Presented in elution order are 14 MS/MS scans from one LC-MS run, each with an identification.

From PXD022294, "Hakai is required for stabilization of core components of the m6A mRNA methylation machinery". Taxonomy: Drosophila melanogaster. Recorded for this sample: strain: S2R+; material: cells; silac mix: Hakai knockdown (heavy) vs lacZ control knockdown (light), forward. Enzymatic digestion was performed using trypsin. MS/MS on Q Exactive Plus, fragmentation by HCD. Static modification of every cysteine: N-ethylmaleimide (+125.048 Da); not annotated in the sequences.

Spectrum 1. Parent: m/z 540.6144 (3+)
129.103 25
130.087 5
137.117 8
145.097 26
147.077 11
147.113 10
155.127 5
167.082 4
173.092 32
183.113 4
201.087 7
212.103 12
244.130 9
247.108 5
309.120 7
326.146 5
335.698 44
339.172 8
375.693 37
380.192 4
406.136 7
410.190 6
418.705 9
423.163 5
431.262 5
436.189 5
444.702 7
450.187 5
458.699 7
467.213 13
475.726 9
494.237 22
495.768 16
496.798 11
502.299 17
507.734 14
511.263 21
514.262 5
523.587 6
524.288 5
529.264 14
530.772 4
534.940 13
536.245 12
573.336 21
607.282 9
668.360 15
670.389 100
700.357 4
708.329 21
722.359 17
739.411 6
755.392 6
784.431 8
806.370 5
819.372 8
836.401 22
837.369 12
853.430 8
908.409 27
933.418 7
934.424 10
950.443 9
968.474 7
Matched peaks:
147.113  y1+ +K
431.262  y4+ +NGI
502.299  y5+ +A
573.336  y6+ +A
670.389  y7+ +P
335.698  y7++
784.431  y8+ +N
511.263  b5+
722.359  b7+ +PN
836.401  b8+ +N
418.705  b8++
950.443  b9+ +N
475.726  b9++
129.103  y1-H2O+
130.087  y1-NH3+
380.192  b4-NH3+
494.237  b5-NH3+
819.372  b8-NH3+
410.190  b8-NH3++
933.418  b9-NH3+
467.213  b9-NH3++
534.940  p-NH3+++
212.103  internal-PN
326.146  internal-PNN
Candidates:
* KGPNNPNNNPAANGIK (prob. 99%)
Formula: C67H110N24O23; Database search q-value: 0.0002; Species: Drosophila melanogaster

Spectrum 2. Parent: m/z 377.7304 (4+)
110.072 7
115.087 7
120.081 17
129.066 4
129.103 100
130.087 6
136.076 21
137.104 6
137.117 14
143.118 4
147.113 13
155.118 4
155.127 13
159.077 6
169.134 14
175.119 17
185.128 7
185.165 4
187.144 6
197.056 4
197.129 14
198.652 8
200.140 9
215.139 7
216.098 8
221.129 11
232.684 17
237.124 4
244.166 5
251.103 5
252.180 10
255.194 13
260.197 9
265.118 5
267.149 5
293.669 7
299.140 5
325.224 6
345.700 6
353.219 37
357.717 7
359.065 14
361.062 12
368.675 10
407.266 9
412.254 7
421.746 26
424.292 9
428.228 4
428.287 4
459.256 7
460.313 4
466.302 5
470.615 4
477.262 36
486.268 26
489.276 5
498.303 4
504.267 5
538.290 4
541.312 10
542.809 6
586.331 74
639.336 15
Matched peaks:
175.119  y1+ +R
489.276  y4+ +SNL
586.331  y5+ +P
293.669  y5++
357.717  y6++ +K
421.746  y8++ +GA
486.268  y9++ +E
542.809  y10++ +I
325.224  b3+ +VKP
424.292  b4+ +V
477.262  y9-H2O++
407.266  b4-NH3+
353.219  b7-H2O++
Candidates:
* VKPVIEGAKPSNLR (prob. 99%)
Formula: C67H118N20O19; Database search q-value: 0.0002; Species: Drosophila melanogaster

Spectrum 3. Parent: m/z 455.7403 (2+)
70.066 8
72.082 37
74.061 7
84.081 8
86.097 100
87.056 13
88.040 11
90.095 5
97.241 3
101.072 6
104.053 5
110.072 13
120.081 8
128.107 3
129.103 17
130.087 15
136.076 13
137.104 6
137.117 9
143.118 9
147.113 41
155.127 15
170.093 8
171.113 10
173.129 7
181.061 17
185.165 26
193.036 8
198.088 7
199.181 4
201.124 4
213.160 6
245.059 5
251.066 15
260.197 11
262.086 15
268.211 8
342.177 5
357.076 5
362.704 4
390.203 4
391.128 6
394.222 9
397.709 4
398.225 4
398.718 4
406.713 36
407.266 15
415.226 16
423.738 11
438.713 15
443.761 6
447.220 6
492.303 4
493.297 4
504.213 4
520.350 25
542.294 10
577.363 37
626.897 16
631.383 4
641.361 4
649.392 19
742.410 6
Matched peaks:
147.113  y1+ +K
260.197  y2+ +I
407.266  y3+ +F
520.350  y4+ +I
649.392  y5+ +E
398.718  y6++ +M(+15.99)
262.086  b2+ +NM(+15.99)
391.128  b3+ +E
504.213  b4+ +I
129.103  y1-H2O+
130.087  y1-NH3+
631.383  y5-H2O+
390.203  y6-NH3++
198.088  b2-CH4SO+
245.059  b2-NH3+
87.056  a1+
423.738  p-CH4SO++
84.081  imm K-NH3
86.097  imm L/I
104.053  imm M
120.081  imm F
Candidates:
* NM(+15.99)EIFIK (prob. 99%)
Formula: C41H67N9O12S; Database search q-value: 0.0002; Species: Drosophila melanogaster

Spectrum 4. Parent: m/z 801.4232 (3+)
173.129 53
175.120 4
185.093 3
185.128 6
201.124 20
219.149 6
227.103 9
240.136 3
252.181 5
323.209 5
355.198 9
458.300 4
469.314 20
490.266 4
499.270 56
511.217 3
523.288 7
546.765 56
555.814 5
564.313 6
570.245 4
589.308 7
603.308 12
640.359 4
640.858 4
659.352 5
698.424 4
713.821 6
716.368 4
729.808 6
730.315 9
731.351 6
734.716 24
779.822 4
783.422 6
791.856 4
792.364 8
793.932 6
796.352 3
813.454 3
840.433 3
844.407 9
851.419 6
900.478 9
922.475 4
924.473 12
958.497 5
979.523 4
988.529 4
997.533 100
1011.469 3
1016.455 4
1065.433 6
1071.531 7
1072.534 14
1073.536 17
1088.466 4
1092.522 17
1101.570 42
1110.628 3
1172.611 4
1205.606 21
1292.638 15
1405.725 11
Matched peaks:
469.314  y4+
698.424  y6+ +TQ
813.454  y7+ +D
900.478  y8+ +S
997.533  y9+ +P
499.270  y9++
1110.628  y10+ +I
555.814  y10++
840.433  y15++
924.473  y17++ +PA
988.529  y18++ +K
1101.570  y20++ +PE
734.716  y20+++
201.124  b2+ +TV
589.308  b11++
1292.638  b12+ +D
1405.725  b13+ +I
979.523  y9-H2O+
490.266  y9-H2O++
844.407  b16-NH3++
173.129  a2+
185.093  internal-PS
227.103  internal-PE
323.209  internal-PPK
355.198  internal-PEK
523.288  internal-PEKPA
570.245  internal-PVEED
Candidates:
* TVPEKPAPVEEDIPSDTQPPKK (prob. 99%)
Formula: C106H172N26O37; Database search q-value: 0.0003; Species: Drosophila melanogaster

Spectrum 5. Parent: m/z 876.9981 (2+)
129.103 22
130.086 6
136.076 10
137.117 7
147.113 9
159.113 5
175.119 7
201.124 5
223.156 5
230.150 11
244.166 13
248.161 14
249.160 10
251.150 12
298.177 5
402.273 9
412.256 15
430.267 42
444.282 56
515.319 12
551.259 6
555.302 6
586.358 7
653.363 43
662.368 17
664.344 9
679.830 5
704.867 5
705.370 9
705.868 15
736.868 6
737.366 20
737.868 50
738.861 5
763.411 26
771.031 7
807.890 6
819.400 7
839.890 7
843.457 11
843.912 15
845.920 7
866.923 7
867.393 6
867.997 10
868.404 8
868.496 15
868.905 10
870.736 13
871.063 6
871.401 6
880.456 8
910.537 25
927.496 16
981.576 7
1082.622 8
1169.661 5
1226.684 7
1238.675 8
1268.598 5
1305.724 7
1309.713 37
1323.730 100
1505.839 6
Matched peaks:
147.113  y1+ +K
248.161  y2+ +T
444.282  y4+ +PV
515.319  y5+ +A
586.358  y6+ +A
910.537  y9+ +PNI
981.576  y10+ +A
1082.622  y11+ +T
1169.661  y12+ +S
1226.684  y13+ +G
1323.730  y14+ +P
662.368  y14++
230.150  b2+ +KT
430.267  b4+ +SL
843.457  b9+
1238.675  b13+
1309.713  b14+ +A
1505.839  b16+ +PV
129.103  y1-H2O+
130.086  y1-NH3+
1305.724  y14-H2O+
412.256  b4-H2O+
653.363  b7-H2O+
402.273  a4+
867.997  p-H2O++
201.124  internal-SL
298.177  internal-SLP
868.496  p-H2O++ M+1
Candidates:
* KTSLPGSTAPNIAAPVTK (prob. 99%)
Formula: C77H133N21O25; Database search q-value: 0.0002; Species: Drosophila melanogaster

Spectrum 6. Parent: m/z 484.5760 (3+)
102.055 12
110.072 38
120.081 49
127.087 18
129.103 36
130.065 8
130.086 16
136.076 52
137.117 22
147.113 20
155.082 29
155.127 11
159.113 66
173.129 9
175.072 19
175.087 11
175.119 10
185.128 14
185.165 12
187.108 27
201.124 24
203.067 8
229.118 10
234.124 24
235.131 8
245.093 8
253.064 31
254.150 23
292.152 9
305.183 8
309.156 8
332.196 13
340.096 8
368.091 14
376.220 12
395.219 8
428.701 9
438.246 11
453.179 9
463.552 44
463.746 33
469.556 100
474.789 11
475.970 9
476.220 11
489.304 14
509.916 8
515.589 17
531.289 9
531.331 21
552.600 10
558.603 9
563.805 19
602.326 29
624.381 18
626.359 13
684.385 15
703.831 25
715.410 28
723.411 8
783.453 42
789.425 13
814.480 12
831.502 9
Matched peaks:
147.113  y1+ +K
305.183  y3+ +GT
376.220  y4+ +A
489.304  y5+ +L
626.359  y6+ +H
789.425  y7+ +Y
395.219  y7++
463.746  y8++ +H
563.805  y10++ +SI
129.103  y1-H2O+
130.086  y1-NH3+
110.072  imm H
136.076  imm Y
Candidates:
* CPSIHYHLAGTK (prob. 99%)
Formula: C65H98N18O18S; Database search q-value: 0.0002

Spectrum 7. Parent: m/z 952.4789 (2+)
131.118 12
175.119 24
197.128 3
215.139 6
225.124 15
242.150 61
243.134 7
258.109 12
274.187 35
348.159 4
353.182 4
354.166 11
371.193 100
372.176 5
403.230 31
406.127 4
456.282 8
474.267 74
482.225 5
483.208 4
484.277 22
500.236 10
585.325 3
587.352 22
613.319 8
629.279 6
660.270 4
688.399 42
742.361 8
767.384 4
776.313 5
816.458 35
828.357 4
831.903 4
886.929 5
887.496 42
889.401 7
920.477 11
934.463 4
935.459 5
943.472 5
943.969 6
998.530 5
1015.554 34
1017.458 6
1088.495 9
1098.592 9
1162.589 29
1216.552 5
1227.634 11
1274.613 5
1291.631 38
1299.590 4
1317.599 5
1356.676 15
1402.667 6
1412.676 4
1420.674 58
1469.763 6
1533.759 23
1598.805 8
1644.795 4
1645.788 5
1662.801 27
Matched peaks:
175.119  y1+ +R
274.187  y2+ +V
403.230  y3+ +E
474.267  y4+ +A
587.352  y5+ +I
688.399  y6+ +T
816.458  y7+ +Q
887.496  y8+ +A
1015.554  y9+ +Q
1162.589  y10+ +M(+15.99)
1291.631  y11+ +E
1420.674  y12+ +E
1533.759  y13+ +I
767.384  y13++
1662.801  y14+ +E
831.903  y14++
242.150  b2+ +IQ
371.193  b3+ +E
484.277  b4+ +I
613.319  b5+ +E
742.361  b6+ +E
889.401  b7+ +M(+15.99)
1017.458  b8+ +Q
1088.495  b9+ +A
1216.552  b10+ +Q
1317.599  b11+ +T
998.530  y9-NH3+
1098.592  y10-CH4SO+
1227.634  y11-CH4SO+
1274.613  y11-NH3+
1356.676  y12-CH4SO+
1402.667  y12-H2O+
1469.763  y13-CH4SO+
1598.805  y14-CH4SO+
1644.795  y14-H2O+
1645.788  y14-NH3+
886.929  y15-H2O++
225.124  b2-NH3+
353.182  b3-H2O+
354.166  b3-NH3+
1299.590  b11-H2O+
1412.676  b12-H2O+
456.282  a4+
585.325  a5+
920.477  p-CH4SO++
943.472  p-H2O++
943.969  p-NH3++
197.128  internal-TI-H2O
215.139  internal-TI
243.134  internal-EI
258.109  internal-QE
372.176  internal-EIE
406.127  internal-EEM(+15.99)
500.236  internal-QEIE
Candidates:
* IQEIEEM(+15.99)QAQTIAEVR (prob. 99%)
Formula: C79H134N22O30S; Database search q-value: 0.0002; Species: Drosophila melanogaster

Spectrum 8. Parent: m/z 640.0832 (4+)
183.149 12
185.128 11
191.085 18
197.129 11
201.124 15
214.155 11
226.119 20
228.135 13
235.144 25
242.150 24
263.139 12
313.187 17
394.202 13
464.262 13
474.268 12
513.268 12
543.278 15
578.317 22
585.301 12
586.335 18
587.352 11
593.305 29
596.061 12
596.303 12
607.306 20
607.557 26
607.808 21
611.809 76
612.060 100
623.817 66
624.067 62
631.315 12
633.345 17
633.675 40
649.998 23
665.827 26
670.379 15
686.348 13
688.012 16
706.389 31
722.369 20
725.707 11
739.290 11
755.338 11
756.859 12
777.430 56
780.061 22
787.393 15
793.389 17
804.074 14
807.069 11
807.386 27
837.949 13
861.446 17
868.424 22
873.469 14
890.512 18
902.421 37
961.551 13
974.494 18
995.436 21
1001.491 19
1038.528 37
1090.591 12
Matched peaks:
585.301  y5+
787.393  y7+ +TT
394.202  y7++
263.139  y7+++
902.421  y8+ +D
1001.491  y9+ +V
611.809  y22++++
686.348  b6+
665.827  b12++
722.369  b13++ +L
183.149  a2+
612.060  y22++++ M+1
Candidates:
* IPQVTM(+15.99)GYSHTVLLVDTTHEATK (prob. 90%)
Formula: C112H181N29O37S; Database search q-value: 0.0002; Species: Drosophila melanogaster

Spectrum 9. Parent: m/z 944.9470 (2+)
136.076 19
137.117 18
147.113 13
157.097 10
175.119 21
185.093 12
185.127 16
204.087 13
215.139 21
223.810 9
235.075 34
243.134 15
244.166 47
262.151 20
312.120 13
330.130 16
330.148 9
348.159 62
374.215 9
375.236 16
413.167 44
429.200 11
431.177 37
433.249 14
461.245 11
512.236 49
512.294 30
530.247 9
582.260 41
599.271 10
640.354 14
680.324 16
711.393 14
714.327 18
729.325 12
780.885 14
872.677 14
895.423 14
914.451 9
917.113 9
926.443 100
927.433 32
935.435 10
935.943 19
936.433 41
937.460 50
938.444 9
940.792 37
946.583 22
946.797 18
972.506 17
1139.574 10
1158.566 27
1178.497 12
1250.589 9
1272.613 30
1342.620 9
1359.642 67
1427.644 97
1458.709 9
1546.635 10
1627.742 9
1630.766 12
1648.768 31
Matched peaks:
175.119  y1+ +R
262.151  y2+ +S
375.236  y3+ +L
512.294  y4+ +H
640.354  y5+ +Q
711.393  y6+ +A
972.506  y8+ +NF
1158.566  y10+ +GE
1272.613  y11+ +N
1359.642  y12+ +S
680.324  y12++
1458.709  y13+ +V
330.130  b3+ +(+42.01)-ATD
431.177  b4+ +T
530.247  b5+ +V
1178.497  b11+
1627.742  b15+
1342.620  y12-NH3+
312.120  b3-H2O+
413.167  b4-H2O+
512.236  b5-H2O+
599.271  b6-H2O+
935.943  p-H2O++
936.433  p-NH3++
Candidates:
* (+42.01)-ATDTVSNGENFAQHLSR (prob. 99%)
Formula: C78H121N25O30; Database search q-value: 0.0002; Species: Drosophila melanogaster

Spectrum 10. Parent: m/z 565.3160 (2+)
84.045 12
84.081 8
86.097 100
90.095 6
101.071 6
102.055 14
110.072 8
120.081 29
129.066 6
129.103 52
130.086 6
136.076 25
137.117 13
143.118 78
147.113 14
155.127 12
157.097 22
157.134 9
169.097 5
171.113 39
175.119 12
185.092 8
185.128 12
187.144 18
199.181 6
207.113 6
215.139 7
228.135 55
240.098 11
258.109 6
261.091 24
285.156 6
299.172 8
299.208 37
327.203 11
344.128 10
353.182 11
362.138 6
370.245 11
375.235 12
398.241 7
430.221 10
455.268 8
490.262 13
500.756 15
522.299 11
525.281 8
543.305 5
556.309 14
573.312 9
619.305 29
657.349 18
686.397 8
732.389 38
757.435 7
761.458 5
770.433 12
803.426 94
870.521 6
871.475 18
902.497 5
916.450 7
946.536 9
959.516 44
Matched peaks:
175.119  y1+ +R
375.235  y3+ +SL
490.262  y4+ +D
619.305  y5+ +E
732.389  y6+ +L
803.426  y7+ +A
902.497  y8+ +V
959.516  y9+ +G
171.113  b2+ +GI
228.135  b3+ +G
327.203  b4+ +V
398.241  b5+ +A
143.118  a2+
299.208  a4+
370.245  a5+
556.309  p-H2O++
129.103  internal-GV-CO
157.097  internal-GV
157.134  internal-AL-CO
185.128  internal-AL
84.045  imm E-H2O
86.097  imm L/I
102.055  imm E
Candidates:
* GIGVALEDSLR (prob. 99%)
Formula: C48H84N14O17; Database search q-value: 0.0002; Species: Drosophila melanogaster

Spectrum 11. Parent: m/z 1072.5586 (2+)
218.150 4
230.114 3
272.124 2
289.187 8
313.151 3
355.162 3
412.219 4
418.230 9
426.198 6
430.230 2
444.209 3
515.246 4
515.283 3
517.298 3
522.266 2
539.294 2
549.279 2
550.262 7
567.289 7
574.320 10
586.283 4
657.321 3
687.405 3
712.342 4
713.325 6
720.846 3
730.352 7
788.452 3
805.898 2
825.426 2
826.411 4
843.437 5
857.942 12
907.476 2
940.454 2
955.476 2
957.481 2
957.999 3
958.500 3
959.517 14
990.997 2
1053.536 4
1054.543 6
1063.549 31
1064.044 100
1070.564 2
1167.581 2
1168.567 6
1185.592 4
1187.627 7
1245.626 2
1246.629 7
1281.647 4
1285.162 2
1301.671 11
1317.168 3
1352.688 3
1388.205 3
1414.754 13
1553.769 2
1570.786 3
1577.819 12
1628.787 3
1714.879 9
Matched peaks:
218.150  y2+ +AK
289.187  y3+ +A
418.230  y4+ +E
517.298  y5+ +V
574.320  y6+ +G
687.405  y7+ +L
788.452  y8+ +T
959.517  y10+ +GN
1187.627  y12+ +LD
1301.671  y13+ +N
1414.754  y14+ +L
1577.819  y15+ +Y
1714.879  y16+ +H
857.942  y16++
907.476  y17++ +V
957.999  y18++ +T
230.114  b2+ +QT
430.230  b4+ +TV
567.289  b5+ +H
730.352  b6+ +Y
843.437  b7+ +L
957.481  b8+ +N
1070.564  b9+ +L
1185.592  b10+ +D
1570.786  b14+
313.151  b3-H2O+
412.219  b4-H2O+
549.279  b5-H2O+
550.262  b5-NH3+
712.342  b6-H2O+
713.325  b6-NH3+
825.426  b7-H2O+
826.411  b7-NH3+
940.454  b8-NH3+
1053.536  b9-NH3+
1167.581  b10-H2O+
1168.567  b10-NH3+
720.846  b13-NH3++
1553.769  b14-NH3+
805.898  b15-NH3++
955.476  b18-NH3++
539.294  a5+
1063.549  p-H2O++
1064.044  p-NH3++
272.124  internal-EAA
958.500  y18++ M+1
Candidates:
* QTTVHYLNLDGNTLGVEAAK (prob. 99%)
Formula: C93H150N26O32; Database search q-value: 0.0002

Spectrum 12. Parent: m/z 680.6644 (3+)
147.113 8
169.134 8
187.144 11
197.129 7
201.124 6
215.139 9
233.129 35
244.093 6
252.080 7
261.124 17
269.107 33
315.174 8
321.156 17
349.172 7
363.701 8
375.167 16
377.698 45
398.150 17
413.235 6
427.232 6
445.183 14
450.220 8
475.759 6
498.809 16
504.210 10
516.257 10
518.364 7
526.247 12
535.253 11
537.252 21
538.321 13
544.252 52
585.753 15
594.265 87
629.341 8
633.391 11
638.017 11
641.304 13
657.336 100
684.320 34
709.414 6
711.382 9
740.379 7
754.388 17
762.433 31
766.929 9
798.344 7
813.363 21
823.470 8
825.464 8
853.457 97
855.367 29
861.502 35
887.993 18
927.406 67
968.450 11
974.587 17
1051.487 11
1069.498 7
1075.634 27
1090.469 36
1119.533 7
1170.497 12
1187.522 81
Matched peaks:
147.113  y1+ +K
349.172  y3+ +SD
450.220  y4+ +T
537.252  y5+ +S
684.320  y6+ +F
813.363  y7+ +E
927.406  y8+ +N
1090.469  y9+ +Y
1187.522  y10+ +P
594.265  y10++
445.183  b4+
544.252  b5+ +V
657.336  b6+ +I
754.388  b7+ +P
377.698  b7++
853.457  b8+ +V
427.232  b8++
475.759  b9++ +P
1170.497  y10-NH3+
585.753  y10-NH3++
516.257  a5+
629.341  a6+
825.464  a8+
169.134  internal-PV-CO
197.129  internal-PV
233.129  internal-PY-CO
244.093  internal-NE
261.124  internal-PY
375.167  internal-PYN
504.210  internal-PYNE
Candidates:
* SGYHVIPVPYNEFSTSDK (prob. 99%)
Formula: C93H134N22O30; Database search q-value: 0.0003; Species: Drosophila melanogaster

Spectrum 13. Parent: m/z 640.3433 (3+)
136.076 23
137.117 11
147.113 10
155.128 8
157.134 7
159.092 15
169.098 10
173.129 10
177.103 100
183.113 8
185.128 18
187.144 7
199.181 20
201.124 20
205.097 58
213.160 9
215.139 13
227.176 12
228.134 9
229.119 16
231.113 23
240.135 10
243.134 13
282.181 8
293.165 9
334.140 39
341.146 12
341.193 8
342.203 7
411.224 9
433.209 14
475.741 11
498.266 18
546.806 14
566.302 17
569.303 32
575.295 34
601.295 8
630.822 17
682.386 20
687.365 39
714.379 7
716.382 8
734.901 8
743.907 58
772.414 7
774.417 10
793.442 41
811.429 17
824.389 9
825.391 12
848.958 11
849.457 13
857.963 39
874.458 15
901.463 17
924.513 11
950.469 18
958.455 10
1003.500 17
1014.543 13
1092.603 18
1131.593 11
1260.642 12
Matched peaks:
147.113  y1+ +K
341.193  y3+ +GH
575.295  y5+ +SF
874.458  y7+ +WL
1003.500  y8+ +E
1131.593  y9+ +K
566.302  y9++
1260.642  y10+ +E
630.822  y10++
687.365  y11++ +I
743.907  y12++ +L
793.442  y13++ +V
857.963  y14++ +E
205.097  b2+ +GF
334.140  b3+ +E
433.209  b4+ +V
716.382  b12++
734.901  y12-H2O++
848.958  y14-H2O++
849.457  y14-NH3++
177.103  a2+
173.129  internal-LS-CO
183.113  internal-LS-H2O
199.181  internal-LI-CO
201.124  internal-LS
213.160  internal-VL
215.139  internal-IE-CO
227.176  internal-LI
229.119  internal-EV
243.134  internal-IE
342.203  internal-EVL
159.092  imm W
Candidates:
* GFEVLIEKEWLSFGHK (prob. 99%)
Formula: C92H135N21O24; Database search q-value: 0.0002; Species: Drosophila melanogaster

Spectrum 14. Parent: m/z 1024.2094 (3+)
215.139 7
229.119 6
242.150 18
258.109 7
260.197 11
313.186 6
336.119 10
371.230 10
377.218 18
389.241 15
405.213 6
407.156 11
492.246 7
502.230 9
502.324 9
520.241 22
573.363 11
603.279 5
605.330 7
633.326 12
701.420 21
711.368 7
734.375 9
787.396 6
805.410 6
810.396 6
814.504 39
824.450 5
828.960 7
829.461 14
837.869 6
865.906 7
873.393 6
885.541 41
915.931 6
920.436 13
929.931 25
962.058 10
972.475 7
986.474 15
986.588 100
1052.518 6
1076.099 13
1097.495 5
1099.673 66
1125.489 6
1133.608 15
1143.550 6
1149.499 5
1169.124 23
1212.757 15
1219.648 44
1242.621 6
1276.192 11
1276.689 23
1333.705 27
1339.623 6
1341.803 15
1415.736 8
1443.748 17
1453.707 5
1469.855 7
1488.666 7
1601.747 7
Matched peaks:
260.197  y2+ +LK
389.241  y3+ +E
502.324  y4+ +I
573.363  y5+ +A
701.420  y6+ +Q
814.504  y7+ +L
885.541  y8+ +A
986.588  y9+ +T
1099.673  y10+ +I
1212.757  y11+ +I
1341.803  y12+ +E
1469.855  y13+ +Q
962.058  y17++
1076.099  y18++ +C
1133.608  y19++ +D
1169.124  y20++ +A
1219.648  y21++ +T
1276.192  y22++ +L
1333.705  y23++ +D
1443.748  y25++ +GY
242.150  b3+ +LAG
405.213  b4+ +Y
520.241  b5+ +D
633.326  b6+ +L
734.375  b7+ +T
805.410  b8+ +A
920.436  b9+ +D
1488.666  b13+
1601.747  b14+ +I
929.931  b16++ +QE
986.474  b17++ +I
371.230  y3-H2O+
502.230  b5-H2O+
787.396  b8-H2O+
377.218  a4+
492.246  a5+
605.330  a6+
215.139  internal-LT
229.119  internal-DL
258.109  internal-QE
313.186  internal-ALQ
336.119  internal-GYD
407.156  internal-AGYD
711.368  internal-PKDIQE
1276.689  y22++ M+1
Candidates:
* LAGYDLTADCPKDIQEIITALQAIELK (prob. 99%)
Formula: C137H224N32O45S; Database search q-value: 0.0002; Species: Drosophila melanogaster